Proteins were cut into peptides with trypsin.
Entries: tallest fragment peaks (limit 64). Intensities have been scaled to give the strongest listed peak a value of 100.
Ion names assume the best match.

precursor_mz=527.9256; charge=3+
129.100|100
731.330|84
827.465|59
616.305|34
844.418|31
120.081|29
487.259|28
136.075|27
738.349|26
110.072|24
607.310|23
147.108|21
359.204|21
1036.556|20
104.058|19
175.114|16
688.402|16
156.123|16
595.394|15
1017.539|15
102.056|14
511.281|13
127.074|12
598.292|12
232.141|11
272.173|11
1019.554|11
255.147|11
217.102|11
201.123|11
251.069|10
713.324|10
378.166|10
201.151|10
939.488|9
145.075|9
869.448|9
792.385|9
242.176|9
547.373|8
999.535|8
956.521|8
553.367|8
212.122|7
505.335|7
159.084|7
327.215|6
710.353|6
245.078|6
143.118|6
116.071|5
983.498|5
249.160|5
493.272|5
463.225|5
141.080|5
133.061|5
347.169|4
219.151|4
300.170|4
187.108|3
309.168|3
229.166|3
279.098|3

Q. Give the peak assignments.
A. [(272.173, "y2"), (359.204, "y3"), (487.259, "y4"), (616.305, "y5"), (731.330, "y6"), (844.418, "y7"), (607.310, "b5"), (738.349, "b6"), (255.147, "y2-NH3"), (598.292, "y5-H2O"), (713.324, "y6-H2O"), (710.353, "a6"), (378.166, "YDV internal"), (102.056, "E immonium"), (136.075, "Y immonium")]

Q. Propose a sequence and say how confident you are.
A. TKYDVMIDEQSPR
Probability correct: 0.99

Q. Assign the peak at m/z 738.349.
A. The signal at m/z 738.349 is annotated b6: the first 6 residues (TKYDVM), charge 1+.

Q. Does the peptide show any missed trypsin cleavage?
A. No cut occurred after K2, so the count is 1.